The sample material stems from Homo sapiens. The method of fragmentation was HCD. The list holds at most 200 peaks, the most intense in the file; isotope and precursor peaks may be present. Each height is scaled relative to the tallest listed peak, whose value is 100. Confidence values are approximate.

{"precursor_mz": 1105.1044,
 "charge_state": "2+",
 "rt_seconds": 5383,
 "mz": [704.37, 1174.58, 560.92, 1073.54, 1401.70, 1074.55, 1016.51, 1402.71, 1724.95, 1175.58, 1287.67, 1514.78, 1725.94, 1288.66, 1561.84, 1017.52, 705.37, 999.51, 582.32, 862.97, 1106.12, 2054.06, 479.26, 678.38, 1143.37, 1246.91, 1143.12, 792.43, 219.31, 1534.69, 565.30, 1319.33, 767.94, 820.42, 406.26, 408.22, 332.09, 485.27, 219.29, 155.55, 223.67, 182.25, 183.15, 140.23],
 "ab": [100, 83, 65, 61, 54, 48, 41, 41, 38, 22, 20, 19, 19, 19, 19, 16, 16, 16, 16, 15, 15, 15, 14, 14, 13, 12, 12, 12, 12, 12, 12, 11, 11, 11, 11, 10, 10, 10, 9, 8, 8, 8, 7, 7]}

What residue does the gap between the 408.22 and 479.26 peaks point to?
Measured gap 71.04 versus residue mass 71.04: a match to alanine (A).

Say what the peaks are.
y3 = 408.22; y4 = 479.26; b5 = 485.27; b6-NH3 = 565.30; b6 = 582.32; b7-NH3 = 678.38; y6 = 704.37; y6 isotope = 705.37; y16++ = 862.97; y9 = 1016.51; y9 isotope = 1017.52; y10 = 1073.54; y10 isotope = 1074.55; y11 = 1174.58; y11 isotope = 1175.58; y12 = 1287.67; y13 = 1401.70; y13 isotope = 1402.71; y14 = 1514.78; y16 = 1724.95; y16 isotope = 1725.94

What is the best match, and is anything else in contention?
ILSGNPLLNLTGPSQPQANFK
Reliability: 99%

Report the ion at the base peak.
That's y6 at m/z 704.37, in other words the last 6 residues (PQANFK), charge 1+.

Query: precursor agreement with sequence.
Calculated m/z 1105.1024 implies an error of +1.8 ppm.

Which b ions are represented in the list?
b5 and b6.

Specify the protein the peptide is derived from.
Spliceosome-associated protein CWC15 homolog (CWC15, Q9P013), residues 163 to 183.